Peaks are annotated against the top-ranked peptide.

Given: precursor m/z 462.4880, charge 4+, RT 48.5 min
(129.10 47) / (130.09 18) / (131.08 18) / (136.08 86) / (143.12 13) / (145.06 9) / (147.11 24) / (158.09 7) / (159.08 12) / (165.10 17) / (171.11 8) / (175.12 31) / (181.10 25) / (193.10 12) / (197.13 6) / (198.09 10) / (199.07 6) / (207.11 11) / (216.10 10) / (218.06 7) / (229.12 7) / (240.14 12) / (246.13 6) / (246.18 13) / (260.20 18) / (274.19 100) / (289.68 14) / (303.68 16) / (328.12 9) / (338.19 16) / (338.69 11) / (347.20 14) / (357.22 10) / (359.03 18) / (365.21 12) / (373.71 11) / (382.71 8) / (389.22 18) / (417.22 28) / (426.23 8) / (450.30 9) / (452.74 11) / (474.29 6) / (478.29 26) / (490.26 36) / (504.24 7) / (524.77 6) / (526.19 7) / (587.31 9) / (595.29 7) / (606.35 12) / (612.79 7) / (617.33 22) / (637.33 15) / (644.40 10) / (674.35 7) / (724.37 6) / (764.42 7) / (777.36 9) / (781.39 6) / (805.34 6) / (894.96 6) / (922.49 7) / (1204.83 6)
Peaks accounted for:
175.12: y1
274.19: y2
389.22: y3
490.26: y4
637.33: y5
724.37: y6
781.39: y7
365.21: b3
478.29: b4
606.35: b5
303.68: b5^2
347.20: b6^2
764.42: b7
382.71: b7^2
426.23: b8^2
922.49: b9
158.09: y1-17
338.19: b6-18^2
373.71: b7-18^2
417.22: b8-18^2
452.74: b9-18^2
524.77: b11-18^2
450.30: a4
131.08: int(SA-28)
145.06: int(GS)
159.08: int(SA)
198.09: int(QS-18)
216.10: int(QS)
Best hit: RHALQSASAGSGSFTDVR
Reliability: 99%
Mods: none; Monoisotopic mass: 1845.9082 Da; Precursor error: +8.0 ppm; Matched intensity: 48%; Bond coverage: 14 of 17; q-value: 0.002; Observed mass: 1845.923 Da; Termini: one end was not made by the enzyme; Residues whose order the peaks leave open: R1-A3, G10-S11

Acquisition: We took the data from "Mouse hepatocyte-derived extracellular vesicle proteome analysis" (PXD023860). Species of origin: Mus musculus. The sample: strain: AML12; material: extracellular vesicles from hepatocyte conditioned medium; genotype: wild type; medium: serum-free medium; time: 48 h conditioning; extract: ultracentrifugation EV pellet. The protein sample was treated with trypsin for digestion. What were the spectra measured on? Q Exactive.